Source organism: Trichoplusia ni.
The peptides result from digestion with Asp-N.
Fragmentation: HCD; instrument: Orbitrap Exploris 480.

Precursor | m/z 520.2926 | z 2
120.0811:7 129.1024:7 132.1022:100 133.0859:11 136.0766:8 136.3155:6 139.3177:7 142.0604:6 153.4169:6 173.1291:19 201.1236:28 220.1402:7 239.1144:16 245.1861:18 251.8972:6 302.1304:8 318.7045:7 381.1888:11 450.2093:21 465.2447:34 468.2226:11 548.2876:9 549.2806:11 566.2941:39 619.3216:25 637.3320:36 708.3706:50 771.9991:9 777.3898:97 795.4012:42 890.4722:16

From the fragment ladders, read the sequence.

A neutral mass of 1038.571 Da follows from the precursor at m/z 520.2926 with charge 2+.

b series, read from the N-terminus, starting from a proton (1.007):
b(n) 465.2447: +464.2374 = an open gap
b(n) 566.2941: +101.0494 = T
b(n) 637.3320: +71.0379 = A
b(n) 708.3706: +71.0386 = A
b(n) 795.4012: +87.0306 = S
Mass difference, last b ion to MH+ minus H2O: 226.17 = perhaps L/I + L/I

Partial sequence: [464.2374]TAAS[226.17].

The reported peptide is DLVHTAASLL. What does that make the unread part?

- DLVH: calculated 464.238, observed 464.2374
- LL: calculated 226.168, observed 226.17
Calculated mass 1038.571 Da; observed 1038.571 Da.

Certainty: 99%
Assignments: 132.1022 -> y1, 245.1861 -> y2, 465.2447 -> b4, 566.2941 -> b5, 637.3320 -> b6, 708.3706 -> b7, 795.4012 -> b8, 548.2876 -> b5-H2O, 619.3216 -> b6-H2O, 777.3898 -> b8-H2O, 890.4722 -> b9-H2O, 201.1236 -> a2, 239.1144 -> HT internal, 381.1888 -> HTAA internal